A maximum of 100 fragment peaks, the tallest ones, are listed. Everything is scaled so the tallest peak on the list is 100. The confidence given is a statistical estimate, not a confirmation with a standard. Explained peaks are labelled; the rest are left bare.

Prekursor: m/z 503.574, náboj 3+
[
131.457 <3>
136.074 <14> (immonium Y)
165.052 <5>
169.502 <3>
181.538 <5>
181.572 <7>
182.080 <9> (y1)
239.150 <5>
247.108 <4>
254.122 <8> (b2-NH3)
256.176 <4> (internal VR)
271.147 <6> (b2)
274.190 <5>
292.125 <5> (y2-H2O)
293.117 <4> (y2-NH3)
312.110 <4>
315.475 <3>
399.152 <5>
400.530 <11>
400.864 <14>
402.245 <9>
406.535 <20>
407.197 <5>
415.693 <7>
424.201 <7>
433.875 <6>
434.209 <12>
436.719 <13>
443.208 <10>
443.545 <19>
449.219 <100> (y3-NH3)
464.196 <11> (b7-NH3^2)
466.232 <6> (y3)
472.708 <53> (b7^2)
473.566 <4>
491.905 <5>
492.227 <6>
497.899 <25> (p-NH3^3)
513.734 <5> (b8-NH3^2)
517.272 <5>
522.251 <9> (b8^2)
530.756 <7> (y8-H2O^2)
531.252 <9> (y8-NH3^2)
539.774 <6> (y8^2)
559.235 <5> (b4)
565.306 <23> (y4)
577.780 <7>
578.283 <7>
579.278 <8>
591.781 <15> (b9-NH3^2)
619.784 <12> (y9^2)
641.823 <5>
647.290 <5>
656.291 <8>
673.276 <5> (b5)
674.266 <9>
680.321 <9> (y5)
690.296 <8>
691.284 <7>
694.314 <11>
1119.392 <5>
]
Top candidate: NRC(+57.02)QNRDVRQY, very high, 99%
Mods: carbamidomethylation on C3
Formula: C59H97N25O20S
Monoisotopic mass: 1507.7062 Da
From protein: Lysozyme C (LYZ, P61626)
Position in protein: 132-142
Protein's organism: Homo sapiens
Observed mass: 1507.700 Da

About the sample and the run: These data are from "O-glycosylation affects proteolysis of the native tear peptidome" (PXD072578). Origin (species): Homo sapiens. Experimental condition: material: tear fluid; extract: endogenous peptides (10 kDa filtrate). Sample preparation did not include digestion with a protease. Peptides were fragmented with HCD and the spectra were recorded on Orbitrap Eclipse.